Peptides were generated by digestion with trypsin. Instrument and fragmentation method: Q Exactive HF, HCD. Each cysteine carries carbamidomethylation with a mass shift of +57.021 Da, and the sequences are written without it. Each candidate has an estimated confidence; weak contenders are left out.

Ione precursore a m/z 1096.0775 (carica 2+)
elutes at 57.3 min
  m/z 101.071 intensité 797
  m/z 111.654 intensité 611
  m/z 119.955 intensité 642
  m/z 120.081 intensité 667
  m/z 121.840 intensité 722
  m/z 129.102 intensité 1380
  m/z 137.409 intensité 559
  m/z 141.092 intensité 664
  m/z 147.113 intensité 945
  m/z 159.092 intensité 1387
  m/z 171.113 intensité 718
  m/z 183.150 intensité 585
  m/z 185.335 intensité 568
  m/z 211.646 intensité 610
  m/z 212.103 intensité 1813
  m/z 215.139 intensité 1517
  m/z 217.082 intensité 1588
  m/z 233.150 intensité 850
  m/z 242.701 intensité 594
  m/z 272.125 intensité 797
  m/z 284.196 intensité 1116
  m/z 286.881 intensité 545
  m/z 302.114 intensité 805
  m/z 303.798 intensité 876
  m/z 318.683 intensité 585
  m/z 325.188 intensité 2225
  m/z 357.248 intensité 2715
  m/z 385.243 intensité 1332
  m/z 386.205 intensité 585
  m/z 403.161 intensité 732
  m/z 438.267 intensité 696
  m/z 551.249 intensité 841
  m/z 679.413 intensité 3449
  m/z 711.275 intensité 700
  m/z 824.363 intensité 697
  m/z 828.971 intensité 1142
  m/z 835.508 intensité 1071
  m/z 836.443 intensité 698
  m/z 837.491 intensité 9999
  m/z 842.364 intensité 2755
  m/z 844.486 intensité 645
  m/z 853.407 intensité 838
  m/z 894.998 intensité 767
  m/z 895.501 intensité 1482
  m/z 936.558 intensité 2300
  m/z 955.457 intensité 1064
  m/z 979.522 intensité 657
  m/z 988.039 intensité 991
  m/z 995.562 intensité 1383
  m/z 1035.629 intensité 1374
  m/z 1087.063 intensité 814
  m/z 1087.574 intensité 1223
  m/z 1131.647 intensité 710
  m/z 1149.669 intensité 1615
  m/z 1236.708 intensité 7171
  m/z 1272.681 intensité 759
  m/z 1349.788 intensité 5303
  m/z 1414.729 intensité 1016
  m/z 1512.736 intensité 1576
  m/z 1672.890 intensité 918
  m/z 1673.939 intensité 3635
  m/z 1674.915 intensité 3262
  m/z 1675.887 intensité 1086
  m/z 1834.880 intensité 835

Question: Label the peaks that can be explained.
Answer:
- y15(2+), 837.491
- y11, 1236.708
- y12, 1349.788
- y15, 1673.939
- y6, 679.413
- b7, 842.364
- y3, 357.248
- y8, 936.558
- int PNI, 325.188
- int PN, 212.103
- y10, 1149.669
- b2, 217.082
- b13, 1512.736
- y16(2+) M+1, 895.501
- W immonium, 159.092
- y1-H2O, 129.102
- y9, 1035.629
- precursor-NH3(2+), 1087.574
- y15-NH3(2+), 828.971
- y7, 835.508
- b8, 955.457
- y17(2+), 988.039
- y1, 147.113
- b16, 1834.880
- precursor-H2O(2+), 1087.063
- int WD, 302.114
- Q immonium, 101.071
- y16(2+), 894.998
- b3, 403.161
- y10-H2O, 1131.647
- b6-H2O, 711.275
- b7-H2O, 824.363
- int PNII, 438.267
- y17-NH3(2+), 979.522

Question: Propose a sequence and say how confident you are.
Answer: {"SEWDPNIISNVTRPPQPIK": "99%"}

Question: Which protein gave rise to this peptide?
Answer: Sorbin and SH3 domain-containing protein 1 homolog isoform X1 (LOC116305057, A0A6P8IXZ5, Actinia tenebrosa), residues 156 to 174.

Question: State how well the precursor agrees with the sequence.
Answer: Taking 1096.0789 as the calculated m/z, the error equals -1.3 ppm.

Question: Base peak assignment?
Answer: mz=837.491; ion=y15(2+); description=the last 15 residues (PNIISNVTRPPQPIK), charge 2+

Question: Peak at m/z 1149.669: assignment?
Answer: m/z: 1149.669 | Ion: y10 | Description: the last 10 residues (NVTRPPQPIK), charge 1+